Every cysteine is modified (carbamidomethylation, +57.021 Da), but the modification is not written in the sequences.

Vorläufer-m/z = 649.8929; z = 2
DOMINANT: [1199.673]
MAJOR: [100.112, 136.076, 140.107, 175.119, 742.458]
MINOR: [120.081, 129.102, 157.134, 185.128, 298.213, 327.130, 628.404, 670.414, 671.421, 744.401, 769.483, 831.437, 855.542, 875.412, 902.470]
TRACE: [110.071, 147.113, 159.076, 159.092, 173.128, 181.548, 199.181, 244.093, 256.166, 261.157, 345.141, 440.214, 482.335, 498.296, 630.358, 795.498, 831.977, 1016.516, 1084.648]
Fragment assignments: 147.113 (y1); 129.102 (y1-H2O)
Suggested sequence: KLRAELEAALGK 15% or TLAGK(+56.03)LVEQRK 10%
Different peptides fit this precursor.

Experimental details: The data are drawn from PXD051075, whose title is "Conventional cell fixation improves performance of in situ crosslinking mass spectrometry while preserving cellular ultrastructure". Species in the dataset: Escherichia coli and Homo sapiens. The sample: strain: A549; material: cells; treatment: 4% formaldehyde fixation; dose: 1 mM labeling reagent; time: 30 min labeling; medium: Ham's F-12K with 10% FBS. Enzyme: trypsin. Acquisition details: instrument Orbitrap Eclipse, fragmentation HCD.